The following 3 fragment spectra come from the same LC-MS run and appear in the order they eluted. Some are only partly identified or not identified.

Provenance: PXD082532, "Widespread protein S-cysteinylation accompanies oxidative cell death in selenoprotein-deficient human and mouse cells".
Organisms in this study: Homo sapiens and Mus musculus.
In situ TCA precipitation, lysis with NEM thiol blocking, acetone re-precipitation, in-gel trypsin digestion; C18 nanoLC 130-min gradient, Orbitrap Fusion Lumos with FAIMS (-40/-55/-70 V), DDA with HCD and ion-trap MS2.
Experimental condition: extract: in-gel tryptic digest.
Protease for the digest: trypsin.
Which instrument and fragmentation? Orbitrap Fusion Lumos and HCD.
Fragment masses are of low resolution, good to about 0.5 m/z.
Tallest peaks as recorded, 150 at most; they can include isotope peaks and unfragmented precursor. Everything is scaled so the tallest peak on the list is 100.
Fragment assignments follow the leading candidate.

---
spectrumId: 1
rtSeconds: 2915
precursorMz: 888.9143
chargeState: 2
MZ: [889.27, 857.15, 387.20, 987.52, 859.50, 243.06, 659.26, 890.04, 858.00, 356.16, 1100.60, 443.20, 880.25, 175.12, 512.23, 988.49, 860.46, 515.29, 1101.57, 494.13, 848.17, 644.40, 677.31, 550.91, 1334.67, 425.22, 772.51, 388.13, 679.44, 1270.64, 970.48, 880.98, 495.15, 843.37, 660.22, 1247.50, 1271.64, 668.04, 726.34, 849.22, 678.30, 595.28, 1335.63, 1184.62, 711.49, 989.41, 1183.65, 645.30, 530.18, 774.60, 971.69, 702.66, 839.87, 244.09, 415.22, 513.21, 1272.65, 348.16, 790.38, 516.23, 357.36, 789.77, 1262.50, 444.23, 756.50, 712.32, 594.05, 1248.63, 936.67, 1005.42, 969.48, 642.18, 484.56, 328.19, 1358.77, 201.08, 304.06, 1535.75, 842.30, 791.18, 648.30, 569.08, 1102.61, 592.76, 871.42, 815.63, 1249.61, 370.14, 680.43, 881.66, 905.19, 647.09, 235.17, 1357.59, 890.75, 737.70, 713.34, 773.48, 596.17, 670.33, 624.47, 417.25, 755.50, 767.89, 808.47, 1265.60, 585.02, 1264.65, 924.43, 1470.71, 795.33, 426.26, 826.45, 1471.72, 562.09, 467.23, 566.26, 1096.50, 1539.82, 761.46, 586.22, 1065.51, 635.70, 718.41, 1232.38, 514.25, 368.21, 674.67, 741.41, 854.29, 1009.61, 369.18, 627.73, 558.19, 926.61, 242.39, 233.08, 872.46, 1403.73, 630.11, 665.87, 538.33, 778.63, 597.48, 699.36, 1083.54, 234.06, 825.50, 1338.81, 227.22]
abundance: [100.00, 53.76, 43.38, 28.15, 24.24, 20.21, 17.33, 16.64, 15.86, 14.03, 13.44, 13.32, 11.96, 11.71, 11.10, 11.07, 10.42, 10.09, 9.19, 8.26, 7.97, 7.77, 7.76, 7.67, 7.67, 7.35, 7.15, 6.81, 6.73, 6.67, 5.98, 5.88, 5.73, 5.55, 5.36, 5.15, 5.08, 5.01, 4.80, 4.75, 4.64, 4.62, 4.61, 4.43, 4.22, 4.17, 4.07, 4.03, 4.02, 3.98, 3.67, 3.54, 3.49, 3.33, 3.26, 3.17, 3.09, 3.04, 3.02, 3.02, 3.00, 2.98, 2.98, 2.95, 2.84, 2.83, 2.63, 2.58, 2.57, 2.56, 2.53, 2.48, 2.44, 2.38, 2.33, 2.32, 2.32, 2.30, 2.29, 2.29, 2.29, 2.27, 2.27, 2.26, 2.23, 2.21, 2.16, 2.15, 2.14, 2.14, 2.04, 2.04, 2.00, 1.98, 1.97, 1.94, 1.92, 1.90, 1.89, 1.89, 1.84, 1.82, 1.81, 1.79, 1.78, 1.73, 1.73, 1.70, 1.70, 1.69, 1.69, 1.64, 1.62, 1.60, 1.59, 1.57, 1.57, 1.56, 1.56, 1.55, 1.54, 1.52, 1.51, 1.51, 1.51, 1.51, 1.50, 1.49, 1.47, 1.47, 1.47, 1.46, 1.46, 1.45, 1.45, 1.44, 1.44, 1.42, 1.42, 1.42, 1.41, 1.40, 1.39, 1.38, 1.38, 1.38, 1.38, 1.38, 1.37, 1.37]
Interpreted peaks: none made
Possible sequences: no peptide assigned
Measured neutral mass: 1775.814 Da

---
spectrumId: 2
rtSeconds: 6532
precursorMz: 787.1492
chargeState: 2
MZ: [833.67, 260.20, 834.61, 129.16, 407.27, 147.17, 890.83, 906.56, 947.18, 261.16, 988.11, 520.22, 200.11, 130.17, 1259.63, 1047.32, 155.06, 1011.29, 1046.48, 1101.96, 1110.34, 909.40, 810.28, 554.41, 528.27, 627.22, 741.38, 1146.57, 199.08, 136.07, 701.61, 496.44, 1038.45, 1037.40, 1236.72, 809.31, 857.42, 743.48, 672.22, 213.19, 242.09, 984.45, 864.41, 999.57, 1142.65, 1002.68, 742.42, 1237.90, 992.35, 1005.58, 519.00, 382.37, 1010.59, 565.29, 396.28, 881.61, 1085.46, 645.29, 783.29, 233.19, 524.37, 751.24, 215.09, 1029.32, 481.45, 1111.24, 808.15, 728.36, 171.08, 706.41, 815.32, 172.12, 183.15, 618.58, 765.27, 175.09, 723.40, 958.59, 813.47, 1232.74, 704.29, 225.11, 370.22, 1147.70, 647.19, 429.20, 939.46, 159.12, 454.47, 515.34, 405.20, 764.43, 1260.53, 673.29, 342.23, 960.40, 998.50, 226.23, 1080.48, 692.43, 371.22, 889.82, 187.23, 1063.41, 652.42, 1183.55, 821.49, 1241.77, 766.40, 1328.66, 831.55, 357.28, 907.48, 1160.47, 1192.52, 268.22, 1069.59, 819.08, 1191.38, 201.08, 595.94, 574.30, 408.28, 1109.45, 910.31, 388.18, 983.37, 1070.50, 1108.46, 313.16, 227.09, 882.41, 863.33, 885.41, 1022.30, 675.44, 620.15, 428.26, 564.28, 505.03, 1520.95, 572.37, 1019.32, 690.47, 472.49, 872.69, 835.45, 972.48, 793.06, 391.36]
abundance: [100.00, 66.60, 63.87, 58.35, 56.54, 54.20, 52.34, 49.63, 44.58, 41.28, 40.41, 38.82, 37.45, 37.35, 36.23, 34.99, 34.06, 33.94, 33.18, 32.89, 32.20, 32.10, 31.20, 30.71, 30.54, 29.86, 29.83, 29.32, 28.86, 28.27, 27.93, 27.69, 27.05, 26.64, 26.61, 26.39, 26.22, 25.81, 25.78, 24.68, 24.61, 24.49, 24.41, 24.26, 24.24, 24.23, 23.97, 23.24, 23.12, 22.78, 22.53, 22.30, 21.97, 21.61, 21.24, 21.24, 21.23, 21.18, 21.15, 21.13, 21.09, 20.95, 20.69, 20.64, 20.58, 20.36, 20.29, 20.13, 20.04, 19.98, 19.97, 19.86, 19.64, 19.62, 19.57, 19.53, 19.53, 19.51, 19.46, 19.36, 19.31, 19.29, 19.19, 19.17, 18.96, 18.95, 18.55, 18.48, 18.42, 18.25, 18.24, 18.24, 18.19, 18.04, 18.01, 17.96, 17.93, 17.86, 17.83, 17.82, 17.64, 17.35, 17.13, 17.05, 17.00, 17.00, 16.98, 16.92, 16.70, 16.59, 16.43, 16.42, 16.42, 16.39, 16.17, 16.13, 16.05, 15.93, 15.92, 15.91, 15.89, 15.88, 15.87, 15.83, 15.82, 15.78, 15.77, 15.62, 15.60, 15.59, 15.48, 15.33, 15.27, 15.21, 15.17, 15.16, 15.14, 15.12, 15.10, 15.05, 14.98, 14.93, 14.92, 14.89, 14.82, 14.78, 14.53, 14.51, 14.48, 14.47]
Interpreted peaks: none made
Possible sequences: unassigned
Measured neutral mass: 1572.284 Da

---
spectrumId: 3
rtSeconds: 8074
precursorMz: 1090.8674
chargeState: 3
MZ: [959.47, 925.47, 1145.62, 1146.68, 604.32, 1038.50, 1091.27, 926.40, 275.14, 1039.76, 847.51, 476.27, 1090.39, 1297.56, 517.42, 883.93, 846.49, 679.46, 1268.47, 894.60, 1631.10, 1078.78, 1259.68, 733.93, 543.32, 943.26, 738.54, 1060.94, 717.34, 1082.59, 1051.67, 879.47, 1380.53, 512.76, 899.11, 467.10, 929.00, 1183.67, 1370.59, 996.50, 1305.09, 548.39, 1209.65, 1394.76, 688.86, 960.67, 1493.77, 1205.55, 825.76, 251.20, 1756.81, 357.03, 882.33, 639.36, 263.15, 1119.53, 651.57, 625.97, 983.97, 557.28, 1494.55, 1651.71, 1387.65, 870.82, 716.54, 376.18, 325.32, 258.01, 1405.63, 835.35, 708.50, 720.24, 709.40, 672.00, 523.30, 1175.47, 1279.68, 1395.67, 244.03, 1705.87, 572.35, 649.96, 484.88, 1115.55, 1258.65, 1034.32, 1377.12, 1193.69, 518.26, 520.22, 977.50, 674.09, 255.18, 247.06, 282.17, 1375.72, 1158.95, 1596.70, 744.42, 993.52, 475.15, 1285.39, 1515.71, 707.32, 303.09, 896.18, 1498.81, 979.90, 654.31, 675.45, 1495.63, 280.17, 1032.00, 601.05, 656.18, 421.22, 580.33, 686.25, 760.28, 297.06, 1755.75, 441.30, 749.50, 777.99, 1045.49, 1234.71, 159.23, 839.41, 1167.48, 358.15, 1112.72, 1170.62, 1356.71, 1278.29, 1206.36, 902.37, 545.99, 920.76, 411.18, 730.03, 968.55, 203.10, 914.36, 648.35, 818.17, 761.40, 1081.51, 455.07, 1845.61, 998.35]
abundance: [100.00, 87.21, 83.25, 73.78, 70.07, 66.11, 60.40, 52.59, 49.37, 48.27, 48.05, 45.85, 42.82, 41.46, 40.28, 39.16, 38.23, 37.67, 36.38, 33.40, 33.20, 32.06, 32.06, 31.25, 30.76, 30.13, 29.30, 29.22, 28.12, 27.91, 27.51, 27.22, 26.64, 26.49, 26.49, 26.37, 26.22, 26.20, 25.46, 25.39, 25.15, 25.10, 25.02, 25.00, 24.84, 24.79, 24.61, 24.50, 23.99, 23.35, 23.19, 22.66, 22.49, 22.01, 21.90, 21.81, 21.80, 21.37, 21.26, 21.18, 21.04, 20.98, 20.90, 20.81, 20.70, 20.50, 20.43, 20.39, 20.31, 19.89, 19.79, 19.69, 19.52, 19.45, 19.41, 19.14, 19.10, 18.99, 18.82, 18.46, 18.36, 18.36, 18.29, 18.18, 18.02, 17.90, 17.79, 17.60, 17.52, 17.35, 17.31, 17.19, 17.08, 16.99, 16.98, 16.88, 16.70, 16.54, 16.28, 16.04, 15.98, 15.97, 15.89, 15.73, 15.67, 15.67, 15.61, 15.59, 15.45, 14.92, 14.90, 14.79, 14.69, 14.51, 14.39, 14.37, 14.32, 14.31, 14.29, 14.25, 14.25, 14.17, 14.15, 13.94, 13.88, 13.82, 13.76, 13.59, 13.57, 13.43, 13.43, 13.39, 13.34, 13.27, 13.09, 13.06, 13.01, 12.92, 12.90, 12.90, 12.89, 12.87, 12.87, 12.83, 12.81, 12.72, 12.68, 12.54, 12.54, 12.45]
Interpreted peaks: 275.14 = y2+ | 604.32 = y5+ | 717.34 = y6+ | 846.49 = y7+ | 959.47 = y8+ | 1145.62 = y10+ | 1258.65 = y11+ | 1387.65 = y12+ | 1515.71 = y13+ | 251.20 = b2+ | 580.33 = b5+ | 679.46 = b6+ | 925.47 = b8+ | 1038.50 = b9+ | 1493.77 = b12+ | 1755.75 = b14+ | 1498.81 = b25++ or y13-NH3+ | 926.40 = b8+ 13C | 1146.68 = y10+ 13C
Possible sequences:
* IHESIVMDLC[Nethylmaleimide]QVFDQELDALEIETVQK - 0.99
Modifications: N-ethylmaleimide on C10
Formula: C143H228N34O49S2
Calculated mass: 3269.5836 Da
Measured neutral mass: 3269.580 Da